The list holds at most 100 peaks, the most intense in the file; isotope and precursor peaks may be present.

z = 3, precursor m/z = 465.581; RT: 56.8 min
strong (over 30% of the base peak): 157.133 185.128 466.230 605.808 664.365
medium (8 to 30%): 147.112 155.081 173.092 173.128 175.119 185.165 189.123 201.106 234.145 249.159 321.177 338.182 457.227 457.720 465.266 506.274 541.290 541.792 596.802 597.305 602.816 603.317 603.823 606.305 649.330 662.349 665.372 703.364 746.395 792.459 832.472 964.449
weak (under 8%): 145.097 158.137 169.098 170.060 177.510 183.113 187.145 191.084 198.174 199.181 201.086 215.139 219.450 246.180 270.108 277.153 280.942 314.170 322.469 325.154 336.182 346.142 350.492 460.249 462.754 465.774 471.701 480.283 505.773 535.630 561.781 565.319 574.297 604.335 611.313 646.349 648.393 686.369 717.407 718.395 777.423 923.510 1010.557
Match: ALEASMKPFVSSK (prob. 0.99)
Theoretical neutral mass: 1393.7275 Da | Explained intensity: 50% | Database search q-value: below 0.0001 | Taxon: Cricetulus griseus | Observed mass: 1393.721 Da
Interpreted peaks: 147.11 is y1; 157.13 is a2; 158.14 is a2 M+1; 173.09 is internal-EA-CO; 185.13 is b2; 201.09 is internal-EA; 234.15 is y2; 314.17 is b3; 321.18 is y3; 505.77 is y9^2+; 506.27 is y9^2+ M+1; 541.29 is y10^2+; 541.79 is y10^2+ M+1; 596.80 is y11-H2O^2+; 597.31 is y11-H2O^2+ M+1; 605.81 is y11^2+; 606.31 is y11^2+ M+1; 646.35 is y6-H2O; 662.35 is y12^2+; 664.37 is y6; 665.37 is y6 M+1; 792.46 is y7; 923.51 is y8

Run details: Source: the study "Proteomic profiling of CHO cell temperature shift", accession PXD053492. Sample organism: Cricetulus griseus. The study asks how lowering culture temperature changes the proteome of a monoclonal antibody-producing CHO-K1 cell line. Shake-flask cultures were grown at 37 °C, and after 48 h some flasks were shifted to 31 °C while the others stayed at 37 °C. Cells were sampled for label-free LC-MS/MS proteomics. The sample was digested using trypsin. How were the spectra acquired? On Orbitrap Eclipse, using HCD.